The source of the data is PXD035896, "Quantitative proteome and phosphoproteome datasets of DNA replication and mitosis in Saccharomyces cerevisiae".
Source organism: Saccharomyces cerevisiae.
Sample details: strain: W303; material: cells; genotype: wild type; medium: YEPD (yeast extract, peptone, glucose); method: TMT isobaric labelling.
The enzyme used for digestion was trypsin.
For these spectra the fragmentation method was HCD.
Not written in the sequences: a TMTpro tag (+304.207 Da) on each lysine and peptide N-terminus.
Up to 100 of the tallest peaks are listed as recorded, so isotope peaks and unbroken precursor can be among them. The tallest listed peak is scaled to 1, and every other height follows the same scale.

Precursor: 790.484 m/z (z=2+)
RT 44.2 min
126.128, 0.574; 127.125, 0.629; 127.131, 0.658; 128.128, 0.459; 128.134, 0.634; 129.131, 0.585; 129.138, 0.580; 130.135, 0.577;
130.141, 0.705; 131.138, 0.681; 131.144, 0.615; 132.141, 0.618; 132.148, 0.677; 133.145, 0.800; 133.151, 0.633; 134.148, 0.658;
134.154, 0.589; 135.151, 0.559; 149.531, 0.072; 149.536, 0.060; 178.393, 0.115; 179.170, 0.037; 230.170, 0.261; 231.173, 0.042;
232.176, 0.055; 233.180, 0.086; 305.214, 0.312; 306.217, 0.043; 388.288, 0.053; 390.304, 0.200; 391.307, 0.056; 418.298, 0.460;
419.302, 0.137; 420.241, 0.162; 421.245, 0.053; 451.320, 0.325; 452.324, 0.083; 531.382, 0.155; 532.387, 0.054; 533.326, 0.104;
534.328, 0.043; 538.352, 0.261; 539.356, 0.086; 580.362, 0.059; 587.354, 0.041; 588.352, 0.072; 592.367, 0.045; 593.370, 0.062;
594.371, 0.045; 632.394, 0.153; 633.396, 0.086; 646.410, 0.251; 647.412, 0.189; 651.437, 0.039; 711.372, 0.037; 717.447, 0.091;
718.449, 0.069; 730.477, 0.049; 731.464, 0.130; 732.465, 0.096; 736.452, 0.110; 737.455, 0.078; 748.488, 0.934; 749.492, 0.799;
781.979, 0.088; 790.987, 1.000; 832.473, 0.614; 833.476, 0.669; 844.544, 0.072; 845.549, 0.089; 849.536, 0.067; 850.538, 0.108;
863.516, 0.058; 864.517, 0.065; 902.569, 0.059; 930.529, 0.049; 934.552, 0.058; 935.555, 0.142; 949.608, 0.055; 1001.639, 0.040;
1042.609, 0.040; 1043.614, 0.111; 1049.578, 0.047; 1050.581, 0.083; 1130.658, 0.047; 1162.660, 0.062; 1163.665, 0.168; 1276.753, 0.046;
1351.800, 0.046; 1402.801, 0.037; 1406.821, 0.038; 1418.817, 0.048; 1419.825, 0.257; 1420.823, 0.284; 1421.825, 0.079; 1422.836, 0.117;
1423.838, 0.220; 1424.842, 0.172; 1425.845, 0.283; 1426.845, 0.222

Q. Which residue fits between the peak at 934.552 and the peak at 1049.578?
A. Here the gap is 115.026, a match for aspartate (D) with its residue mass of 115.027.

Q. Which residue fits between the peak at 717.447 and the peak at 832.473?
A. Between the peaks lies a gap of 115.026, matching aspartate (D), for which the residue mass is 115.027.

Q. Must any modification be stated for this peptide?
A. No, there is none to report.

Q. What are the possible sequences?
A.
1. ILDADPLSK, probability 0.99

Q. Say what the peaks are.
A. 451.320 y1, 538.352 y2, 651.437 y3, 748.488 y4, 863.516 y5, 934.552 y6, 1049.578 y7, 1162.660 y8, 418.298 b1, 531.382 b2, 646.410 b3, 717.447 b4, 832.473 b5, 1042.609 b7, 730.477 y4-H2O, 731.464 y4-NH3, 390.304 a1, 305.214 tag ion, 126.128 reporter ion, 127.125 reporter ion, 127.131 reporter ion, 128.128 reporter ion, 128.134 reporter ion, 129.131 reporter ion, 129.138 reporter ion, 130.135 reporter ion, 130.141 reporter ion, 131.138 reporter ion, 131.144 reporter ion, 132.141 reporter ion, 132.148 reporter ion, 133.145 reporter ion, 133.151 reporter ion, 134.148 reporter ion, 134.154 reporter ion, 135.151 reporter ion, 306.217 tag ion M+1, 391.307 a1 M+1, 419.302 b1 M+1, 452.324 y1 M+1, 532.387 b2 M+1, 539.356 y2 M+1, 647.412 b3 M+1, 718.449 b4 M+1, 732.465 y4-NH3 M+1, 749.492 y4 M+1

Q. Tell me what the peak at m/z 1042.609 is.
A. At m/z 1042.609: b7, corresponding to the first 7 residues (ILDADPL), charge 1+.

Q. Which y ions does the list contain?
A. y1, y2, y3, y4, y5, y6, y7 and y8.

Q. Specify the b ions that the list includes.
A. b1, b2, b3, b4, b5 and b7.

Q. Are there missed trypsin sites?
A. None present.